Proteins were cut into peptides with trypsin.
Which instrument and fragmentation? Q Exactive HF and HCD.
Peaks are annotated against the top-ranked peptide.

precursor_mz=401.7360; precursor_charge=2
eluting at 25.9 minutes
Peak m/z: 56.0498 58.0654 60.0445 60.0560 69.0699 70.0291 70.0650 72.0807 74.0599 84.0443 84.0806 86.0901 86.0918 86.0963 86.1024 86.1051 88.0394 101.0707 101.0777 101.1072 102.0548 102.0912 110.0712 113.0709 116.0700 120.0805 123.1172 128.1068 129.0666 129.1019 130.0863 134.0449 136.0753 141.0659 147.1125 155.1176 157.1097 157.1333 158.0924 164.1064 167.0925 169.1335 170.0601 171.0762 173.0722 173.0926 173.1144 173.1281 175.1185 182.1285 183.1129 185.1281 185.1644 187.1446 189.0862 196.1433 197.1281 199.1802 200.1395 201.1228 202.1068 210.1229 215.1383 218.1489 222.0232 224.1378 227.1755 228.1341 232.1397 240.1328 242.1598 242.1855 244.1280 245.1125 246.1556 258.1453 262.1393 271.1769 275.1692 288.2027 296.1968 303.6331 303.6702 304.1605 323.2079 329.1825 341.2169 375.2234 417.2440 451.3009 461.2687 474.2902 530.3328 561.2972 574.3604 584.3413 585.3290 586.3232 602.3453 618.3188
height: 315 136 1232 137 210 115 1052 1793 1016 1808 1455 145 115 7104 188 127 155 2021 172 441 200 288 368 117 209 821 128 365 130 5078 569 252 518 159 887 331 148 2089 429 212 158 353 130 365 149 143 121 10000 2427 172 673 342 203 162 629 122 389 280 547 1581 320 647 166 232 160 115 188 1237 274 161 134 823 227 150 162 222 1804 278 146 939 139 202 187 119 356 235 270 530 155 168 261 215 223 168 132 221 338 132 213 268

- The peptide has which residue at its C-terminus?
  The residue is aspartate (D).

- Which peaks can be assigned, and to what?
  72.0807 -> immonium V, 74.0599 -> a1, 84.0443 -> immonium Q-NH3, 84.0806 -> immonium K-NH3, 86.0963 -> immonium L/I, 88.0394 -> immonium D, 101.0707 -> immonium Q, 101.1072 -> immonium K, 134.0449 -> y1, 173.1281 -> a2, 183.1129 -> b2-H2O, 200.1395 -> VQ-CO internal, 201.1228 -> b2, 228.1341 -> VQ internal, 242.1855 -> IK internal, 244.1280 -> y2-H2O, 245.1125 -> y2-NH3, 262.1393 -> y2, 329.1825 -> b3, 341.2169 -> QVI internal, 375.2234 -> y3, 474.2902 -> y4, 584.3413 -> y5-H2O, 585.3290 -> y5-NH3, 602.3453 -> y5

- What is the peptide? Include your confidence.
  TVQVIKD (secure)

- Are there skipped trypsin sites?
  Number missed: 1, directly after K6.

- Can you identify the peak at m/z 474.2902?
  Identity of m/z 474.2902: y4 - the last 4 residues (VIKD), charge 1+.